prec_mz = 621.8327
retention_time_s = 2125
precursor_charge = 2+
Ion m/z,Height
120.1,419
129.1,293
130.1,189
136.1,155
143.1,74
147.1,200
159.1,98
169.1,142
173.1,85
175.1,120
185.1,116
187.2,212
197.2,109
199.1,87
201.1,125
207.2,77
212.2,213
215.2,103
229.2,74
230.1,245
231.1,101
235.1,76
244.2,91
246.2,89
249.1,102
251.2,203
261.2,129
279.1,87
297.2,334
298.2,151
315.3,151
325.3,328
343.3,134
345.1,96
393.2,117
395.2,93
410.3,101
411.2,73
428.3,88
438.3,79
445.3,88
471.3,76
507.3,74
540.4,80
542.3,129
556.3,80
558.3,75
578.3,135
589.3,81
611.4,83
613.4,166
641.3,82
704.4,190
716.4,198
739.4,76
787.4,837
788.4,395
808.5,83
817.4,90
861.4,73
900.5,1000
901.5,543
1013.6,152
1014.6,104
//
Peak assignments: y7 (900.5); y6 (787.4); y7 M+1 (901.5); imm. F (120.1); y6 M+1 (788.4); b4-H2O (325.3); b2 (129.1); b3 (230.1); b3-H2O (212.2); y1 (147.1); y5 (716.4); imm. Y (136.1); y8 (1013.6); a4 (315.3); b4 (343.3); y3 (393.2); y8 M+1 (1014.6); y2 (246.2); y4 (556.3); b5-H2O (438.3); y8 2+ (507.3); y2-NH3 (229.2)
Peptide candidates:
  AGTILAC(+57.02)YFVK: 99%
PTMs: carbamidomethylation on C7; Elemental formula: C58H91N13O15S; Theoretical neutral mass: 1241.6478 Da; Error: +2.4 ppm; Residues the ladder does not order: A1-G2

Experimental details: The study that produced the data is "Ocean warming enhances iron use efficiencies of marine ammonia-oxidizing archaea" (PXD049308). Biological source: Nitrosopumilus maritimus SCM1. Sample details: strain: SCM1; material: whole cells; medium: trace metal clean medium with 1 mM ammonia. The protease here was trypsin. Source instrument: Orbitrap Fusion. Fragment m/z values are accurate only to about 0.5.